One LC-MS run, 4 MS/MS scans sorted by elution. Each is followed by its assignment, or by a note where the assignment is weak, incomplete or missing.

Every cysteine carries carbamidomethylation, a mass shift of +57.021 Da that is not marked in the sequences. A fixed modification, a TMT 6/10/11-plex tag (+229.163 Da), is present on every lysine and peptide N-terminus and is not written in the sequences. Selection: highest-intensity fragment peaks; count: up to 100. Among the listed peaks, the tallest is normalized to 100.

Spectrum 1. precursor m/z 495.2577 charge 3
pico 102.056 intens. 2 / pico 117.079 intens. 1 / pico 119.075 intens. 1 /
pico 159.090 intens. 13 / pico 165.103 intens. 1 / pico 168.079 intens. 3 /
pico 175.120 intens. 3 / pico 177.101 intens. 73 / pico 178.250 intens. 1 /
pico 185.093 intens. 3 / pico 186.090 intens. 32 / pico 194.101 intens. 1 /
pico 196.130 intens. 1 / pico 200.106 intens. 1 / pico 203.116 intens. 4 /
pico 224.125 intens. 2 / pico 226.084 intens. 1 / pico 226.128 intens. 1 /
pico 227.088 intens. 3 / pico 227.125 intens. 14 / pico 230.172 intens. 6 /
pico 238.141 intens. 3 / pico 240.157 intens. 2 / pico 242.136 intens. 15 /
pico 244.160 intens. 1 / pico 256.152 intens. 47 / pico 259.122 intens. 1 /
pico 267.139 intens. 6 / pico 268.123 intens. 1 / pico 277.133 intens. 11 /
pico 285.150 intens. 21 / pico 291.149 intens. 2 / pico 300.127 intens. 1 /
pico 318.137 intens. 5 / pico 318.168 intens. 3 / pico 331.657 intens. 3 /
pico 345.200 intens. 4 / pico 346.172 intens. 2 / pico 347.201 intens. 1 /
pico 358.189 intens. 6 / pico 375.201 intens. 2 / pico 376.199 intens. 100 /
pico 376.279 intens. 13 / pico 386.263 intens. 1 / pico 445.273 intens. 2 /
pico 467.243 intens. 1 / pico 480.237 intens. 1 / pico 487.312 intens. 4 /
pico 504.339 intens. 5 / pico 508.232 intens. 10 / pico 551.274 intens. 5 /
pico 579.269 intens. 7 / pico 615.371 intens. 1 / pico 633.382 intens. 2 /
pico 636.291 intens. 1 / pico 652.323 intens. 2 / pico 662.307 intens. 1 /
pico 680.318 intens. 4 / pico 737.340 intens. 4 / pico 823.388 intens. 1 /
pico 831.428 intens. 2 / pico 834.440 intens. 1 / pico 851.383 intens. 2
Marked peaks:
376.279 → y1
504.339 → y2
633.382 → y3
345.200 → b1
508.232 → b2
579.269 → b3
680.318 → b4
737.340 → b5
851.383 → b6
487.312 → y2-NH3
244.160 → y2-NH3++
615.371 → y3-H2O
662.307 → b4-H2O
480.237 → a2
551.274 → a3
652.323 → a4
823.388 → a6
102.056 → imm E
230.172 → whole tag
Peptide: DM[Dioxidation]ATGNEQK
Reliability: tentative

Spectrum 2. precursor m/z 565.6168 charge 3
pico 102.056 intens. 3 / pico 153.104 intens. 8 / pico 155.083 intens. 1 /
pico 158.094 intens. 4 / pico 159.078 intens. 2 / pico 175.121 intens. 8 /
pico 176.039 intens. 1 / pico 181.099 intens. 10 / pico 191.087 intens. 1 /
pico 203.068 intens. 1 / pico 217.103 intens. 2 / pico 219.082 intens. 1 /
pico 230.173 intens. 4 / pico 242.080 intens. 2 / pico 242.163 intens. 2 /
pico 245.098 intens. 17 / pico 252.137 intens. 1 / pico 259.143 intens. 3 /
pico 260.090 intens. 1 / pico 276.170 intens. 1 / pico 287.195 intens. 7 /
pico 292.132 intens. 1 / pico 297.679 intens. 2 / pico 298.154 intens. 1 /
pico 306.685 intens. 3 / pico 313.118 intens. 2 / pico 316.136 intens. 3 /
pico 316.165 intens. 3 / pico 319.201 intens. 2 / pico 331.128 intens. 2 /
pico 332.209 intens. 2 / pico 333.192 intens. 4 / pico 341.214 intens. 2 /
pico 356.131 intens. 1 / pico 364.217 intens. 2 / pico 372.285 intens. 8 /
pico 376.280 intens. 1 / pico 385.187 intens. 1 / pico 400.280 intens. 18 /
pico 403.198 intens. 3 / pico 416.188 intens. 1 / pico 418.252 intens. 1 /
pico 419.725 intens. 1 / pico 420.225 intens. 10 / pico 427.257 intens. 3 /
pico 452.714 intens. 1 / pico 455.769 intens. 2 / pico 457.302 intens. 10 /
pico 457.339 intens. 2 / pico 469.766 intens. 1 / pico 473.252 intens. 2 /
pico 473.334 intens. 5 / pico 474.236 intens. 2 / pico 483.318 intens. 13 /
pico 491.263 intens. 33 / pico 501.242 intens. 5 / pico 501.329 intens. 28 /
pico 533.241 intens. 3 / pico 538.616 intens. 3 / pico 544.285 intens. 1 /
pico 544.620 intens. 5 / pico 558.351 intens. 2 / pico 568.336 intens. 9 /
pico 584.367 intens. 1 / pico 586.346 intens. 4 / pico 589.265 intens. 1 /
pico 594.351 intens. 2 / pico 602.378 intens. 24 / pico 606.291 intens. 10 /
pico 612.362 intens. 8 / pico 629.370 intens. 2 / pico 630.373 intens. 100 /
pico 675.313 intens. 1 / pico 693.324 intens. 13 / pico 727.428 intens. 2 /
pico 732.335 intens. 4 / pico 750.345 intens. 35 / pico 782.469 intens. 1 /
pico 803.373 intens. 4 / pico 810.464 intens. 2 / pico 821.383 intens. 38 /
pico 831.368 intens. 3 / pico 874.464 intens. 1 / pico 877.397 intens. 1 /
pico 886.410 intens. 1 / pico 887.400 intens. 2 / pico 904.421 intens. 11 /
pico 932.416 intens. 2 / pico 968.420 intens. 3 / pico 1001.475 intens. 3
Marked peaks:
175.121 → y1
276.170 → y2
333.192 → y3
420.225 → y4
491.263 → y5
606.291 → y6
693.324 → y7
750.345 → y8
821.383 → y9
968.420 → y10
533.241 → y11++
287.195 → b1
400.280 → b2
501.329 → b3
630.373 → b4
727.428 → b5
874.464 → b6
158.094 → y1-NH3
259.143 → y2-NH3
316.165 → y3-NH3
403.198 → y4-NH3
473.252 → y5-H2O
474.236 → y5-NH3
589.265 → y6-NH3
675.313 → y7-H2O
732.335 → y8-H2O
803.373 → y9-H2O
904.421 → y10-CH4SO
1001.475 → y11-CH4SO
501.242 → y11-CH4SO++
483.318 → b3-H2O
612.362 → b4-H2O
810.464 → b6-CH4SO
372.285 → a2
473.334 → a3
602.378 → a4
544.285 → p-CH4SO+++
159.078 → int. AS
191.087 → int. M[Oxidation]A-CO
203.068 → int. SD
217.103 → int. PM[Oxidation]-CO
219.082 → int. M[Oxidation]A
242.080 → int. GSD-H2O
245.098 → int. PM[Oxidation]
260.090 → int. GSD
316.136 → int. PM[Oxidation]A
331.128 → int. AGSD
102.056 → imm E
230.173 → whole tag
Peptide: GLTEPM[Oxidation]AGSDASGTR
Reliability: firm
PTMs: oxidation on M6; Calculated monoisotopic mass: 1693.8144 Da; Explained intensity: 81%; Protein match: Acyl-CoA dehydrogenase domain protein (Dhaf_2863, B8FXG7)

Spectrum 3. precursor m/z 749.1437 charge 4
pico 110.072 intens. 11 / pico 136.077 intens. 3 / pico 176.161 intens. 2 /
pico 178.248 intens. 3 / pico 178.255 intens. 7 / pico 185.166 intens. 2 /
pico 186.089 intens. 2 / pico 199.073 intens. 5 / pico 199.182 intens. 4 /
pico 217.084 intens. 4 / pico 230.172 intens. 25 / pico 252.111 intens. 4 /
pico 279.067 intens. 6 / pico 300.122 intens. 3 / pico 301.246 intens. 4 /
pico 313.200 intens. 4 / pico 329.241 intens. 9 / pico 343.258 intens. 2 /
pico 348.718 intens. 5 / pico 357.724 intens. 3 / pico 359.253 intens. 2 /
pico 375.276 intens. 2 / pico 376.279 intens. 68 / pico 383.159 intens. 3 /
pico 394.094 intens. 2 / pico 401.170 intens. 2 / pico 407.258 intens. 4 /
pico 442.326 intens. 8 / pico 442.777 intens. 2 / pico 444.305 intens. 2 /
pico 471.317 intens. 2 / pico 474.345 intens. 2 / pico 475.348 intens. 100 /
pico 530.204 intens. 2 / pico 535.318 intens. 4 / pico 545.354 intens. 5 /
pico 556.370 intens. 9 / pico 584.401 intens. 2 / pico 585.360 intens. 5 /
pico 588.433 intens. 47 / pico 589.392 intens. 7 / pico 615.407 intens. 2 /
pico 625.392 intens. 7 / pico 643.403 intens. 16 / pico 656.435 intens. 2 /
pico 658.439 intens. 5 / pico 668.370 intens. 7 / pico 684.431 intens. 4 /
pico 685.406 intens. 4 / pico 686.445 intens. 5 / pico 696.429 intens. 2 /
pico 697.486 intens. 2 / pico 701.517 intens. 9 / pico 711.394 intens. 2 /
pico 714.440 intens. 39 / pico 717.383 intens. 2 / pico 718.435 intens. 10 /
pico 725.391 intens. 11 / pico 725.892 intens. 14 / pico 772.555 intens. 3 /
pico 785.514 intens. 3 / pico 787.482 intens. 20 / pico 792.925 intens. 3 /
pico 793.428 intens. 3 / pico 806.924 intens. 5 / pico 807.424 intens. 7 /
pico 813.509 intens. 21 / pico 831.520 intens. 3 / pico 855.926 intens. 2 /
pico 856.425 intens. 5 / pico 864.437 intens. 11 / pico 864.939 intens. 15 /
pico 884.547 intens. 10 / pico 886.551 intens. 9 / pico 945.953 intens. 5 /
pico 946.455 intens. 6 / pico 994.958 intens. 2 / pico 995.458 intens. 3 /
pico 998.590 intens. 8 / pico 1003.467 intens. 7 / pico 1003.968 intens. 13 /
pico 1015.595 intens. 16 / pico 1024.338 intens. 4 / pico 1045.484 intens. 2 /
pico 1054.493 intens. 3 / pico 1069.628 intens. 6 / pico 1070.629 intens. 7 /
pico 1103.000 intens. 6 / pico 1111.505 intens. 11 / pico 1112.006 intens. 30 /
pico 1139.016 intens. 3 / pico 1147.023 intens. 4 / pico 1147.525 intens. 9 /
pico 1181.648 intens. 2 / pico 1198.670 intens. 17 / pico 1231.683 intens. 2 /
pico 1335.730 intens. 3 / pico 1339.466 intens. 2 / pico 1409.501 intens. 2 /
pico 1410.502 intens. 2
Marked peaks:
376.279 → y1
475.348 → y2
588.433 → y3
701.517 → y4
772.555 → y5
329.241 → b1
442.326 → b2
556.370 → b3
643.403 → b4
714.440 → b5
813.509 → b6
884.547 → b7
998.590 → b8
1069.628 → b9
1198.670 → b10
1335.730 → b11
668.370 → b11++
725.391 → b12++
806.924 → b13++
864.437 → b14++
945.953 → b15++
1003.467 → b16++
1111.505 → b18++
1147.023 → b19++
359.253 → y1-NH3
625.392 → b4-H2O
696.429 → b5-H2O
1181.648 → b10-NH3
855.926 → b14-NH3++
994.958 → b16-NH3++
1045.484 → b17-NH3++
1103.000 → b18-NH3++
301.246 → a1
615.407 → a4
686.445 → a5
785.514 → a6
186.089 → int. AN
199.073 → int. DT-H2O
217.084 → int. DT
252.111 → int. HN
279.067 → int. DM[Dioxidation]
394.094 → int. DM[Dioxidation]D
530.204 → int. HNYD
110.072 → imm H
136.077 → imm Y
230.172 → whole tag
725.892 → b12++ iso1
807.424 → b13++ iso1
864.939 → b14++ iso1
946.455 → b15++ iso1
995.458 → b16-NH3++ iso1
1003.968 → b16++ iso1
1070.629 → b9 iso1
1147.525 → b19++ iso1
Peptide: VLNSAVANAEHNYDM[Dioxidation]DTDALIVK
Reliability: good
PTMs: dioxidation on M15; Calculated monoisotopic mass: 2992.5217 Da; Explained intensity: 74%; Protein match: Large ribosomal subunit protein uL22 (rplV, B8G1X1)

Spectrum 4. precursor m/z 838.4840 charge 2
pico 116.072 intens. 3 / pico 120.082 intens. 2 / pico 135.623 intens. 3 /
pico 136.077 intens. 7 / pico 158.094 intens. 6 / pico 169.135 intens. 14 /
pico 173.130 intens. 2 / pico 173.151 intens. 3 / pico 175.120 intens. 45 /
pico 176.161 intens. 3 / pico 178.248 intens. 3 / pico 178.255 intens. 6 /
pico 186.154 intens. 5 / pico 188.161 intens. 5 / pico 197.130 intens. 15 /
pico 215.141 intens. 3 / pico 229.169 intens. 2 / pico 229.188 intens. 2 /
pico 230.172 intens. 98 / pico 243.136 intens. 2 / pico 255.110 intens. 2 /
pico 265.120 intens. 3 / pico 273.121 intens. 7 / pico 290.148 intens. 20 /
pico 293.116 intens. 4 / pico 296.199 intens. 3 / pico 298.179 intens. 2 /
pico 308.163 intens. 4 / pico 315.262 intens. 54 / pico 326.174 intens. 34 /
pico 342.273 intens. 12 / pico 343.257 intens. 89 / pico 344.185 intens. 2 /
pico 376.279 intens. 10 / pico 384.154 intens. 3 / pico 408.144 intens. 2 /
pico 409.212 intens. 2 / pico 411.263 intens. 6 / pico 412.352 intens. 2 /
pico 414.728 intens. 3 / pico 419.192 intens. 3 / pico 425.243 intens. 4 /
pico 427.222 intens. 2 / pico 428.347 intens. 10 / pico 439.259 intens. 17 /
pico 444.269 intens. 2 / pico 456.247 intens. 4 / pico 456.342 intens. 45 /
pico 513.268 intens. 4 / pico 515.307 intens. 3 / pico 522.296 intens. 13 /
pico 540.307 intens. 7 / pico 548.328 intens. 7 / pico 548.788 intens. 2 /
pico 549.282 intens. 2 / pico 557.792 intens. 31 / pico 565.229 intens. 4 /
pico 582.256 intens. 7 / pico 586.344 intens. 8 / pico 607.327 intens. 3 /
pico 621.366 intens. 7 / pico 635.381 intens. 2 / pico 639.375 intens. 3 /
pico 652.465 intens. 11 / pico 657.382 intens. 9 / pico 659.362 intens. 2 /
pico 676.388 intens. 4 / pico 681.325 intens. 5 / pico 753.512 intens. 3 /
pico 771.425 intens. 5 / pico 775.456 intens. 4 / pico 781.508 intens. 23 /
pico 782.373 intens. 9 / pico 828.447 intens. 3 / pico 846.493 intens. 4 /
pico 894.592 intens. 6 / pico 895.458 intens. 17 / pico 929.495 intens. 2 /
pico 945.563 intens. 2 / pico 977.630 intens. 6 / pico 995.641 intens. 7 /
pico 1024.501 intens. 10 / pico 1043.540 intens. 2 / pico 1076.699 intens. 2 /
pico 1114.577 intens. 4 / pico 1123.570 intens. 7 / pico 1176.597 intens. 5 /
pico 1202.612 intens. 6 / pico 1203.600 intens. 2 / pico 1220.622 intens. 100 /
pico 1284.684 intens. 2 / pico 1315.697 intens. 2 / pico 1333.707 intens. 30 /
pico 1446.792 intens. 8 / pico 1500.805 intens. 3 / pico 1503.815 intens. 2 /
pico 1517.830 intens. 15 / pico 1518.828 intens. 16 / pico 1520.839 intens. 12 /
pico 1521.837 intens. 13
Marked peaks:
175.120 → y1
290.148 → y2
419.192 → y3
582.256 → y4
681.325 → y5
782.373 → y6
895.458 → y7
1024.501 → y8
1123.570 → y9
1220.622 → y10
1333.707 → y11
343.257 → b1
456.342 → b2
652.465 → b4
781.508 → b5
894.592 → b6
995.641 → b7
158.094 → y1-NH3
273.121 → y2-NH3
565.229 → y4-NH3
1202.612 → y10-H2O
1203.600 → y10-NH3
1315.697 → y11-H2O
977.630 → b7-H2O
1076.699 → b8-H2O
315.262 → a1
428.347 → a2
753.512 → a5
169.135 → int. PV-CO
197.130 → int. PV
215.141 → int. IT
243.136 → int. EI
265.120 → int. YE-CO
293.116 → int. YE
308.163 → int. PVE-H2O
326.174 → int. PVE
344.185 → int. EIT
408.144 → int. YED
439.259 → int. IPVE
540.307 → int. PVEIT
639.375 → int. PVEITV
136.077 → imm Y
230.172 → whole tag
Peptide: IIPVEITVYEDR
Reliability: firm
PTMs: only the fixed ones; Calculated monoisotopic mass: 1674.9395 Da; Explained intensity: 72%; Protein match: Large ribosomal subunit protein uL11 (rplK, B8G1V0)

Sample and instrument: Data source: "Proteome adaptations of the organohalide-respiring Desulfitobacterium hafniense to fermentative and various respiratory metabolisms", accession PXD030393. The sample under study is from Desulfitobacterium hafniense DCB-2. Sample conditions: strain: DCB-2; material: cells; extract: OFF-Gel peptide fraction; fraction: 01. Digestion of the proteins employed trypsin. Instrument: Orbitrap Fusion Lumos (fragmentation by HCD).